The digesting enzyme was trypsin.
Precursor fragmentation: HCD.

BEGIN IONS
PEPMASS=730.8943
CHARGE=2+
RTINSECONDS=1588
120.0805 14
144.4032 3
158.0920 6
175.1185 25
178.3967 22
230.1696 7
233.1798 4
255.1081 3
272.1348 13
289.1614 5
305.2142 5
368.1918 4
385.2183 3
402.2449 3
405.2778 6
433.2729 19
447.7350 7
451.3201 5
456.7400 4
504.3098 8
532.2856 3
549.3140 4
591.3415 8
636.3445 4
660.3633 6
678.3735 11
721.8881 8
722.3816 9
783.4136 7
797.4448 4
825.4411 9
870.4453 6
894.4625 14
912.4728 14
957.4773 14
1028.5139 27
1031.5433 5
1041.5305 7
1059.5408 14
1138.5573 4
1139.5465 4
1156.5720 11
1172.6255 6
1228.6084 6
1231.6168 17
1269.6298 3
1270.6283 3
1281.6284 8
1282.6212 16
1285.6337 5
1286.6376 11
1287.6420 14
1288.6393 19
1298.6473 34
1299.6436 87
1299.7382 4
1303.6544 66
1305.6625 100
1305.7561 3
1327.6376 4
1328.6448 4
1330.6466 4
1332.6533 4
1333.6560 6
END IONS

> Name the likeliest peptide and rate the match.
[TMTpro]-QASSFSFLNR (prob. 99%)

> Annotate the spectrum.
175.1185 y1 | 289.1614 y2 | 402.2449 y3 | 549.3140 y4 | 636.3445 y5 | 783.4136 y6 | 870.4453 y7 | 957.4773 y8 | 1028.5139 y9 | 433.2729 b1 | 504.3098 b2 | 591.3415 b3 | 678.3735 b4 | 825.4411 b5 | 912.4728 b6 | 1059.5408 b7 | 1172.6255 b8 | 158.0920 y1-17 | 272.1348 y2-17 | 385.2183 y3-17 | 532.2856 y4-17 | 660.3633 b4-18 | 894.4625 b6-18 | 1041.5305 b7-18 | 1269.6298 b9-17 | 405.2778 a1 | 797.4448 a5 | 1031.5433 a7 | 721.8881 parent-18^2 | 722.3816 parent-17^2 | 120.0805 imm(F) | 305.2142 cleaved tag | 1270.6283 b9-17+i

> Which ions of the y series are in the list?
y1, y2, y3, y4, y5, y6, y7, y8 and y9.

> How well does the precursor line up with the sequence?
That is an error of -0.3 ppm, since the calculated m/z is 730.8945.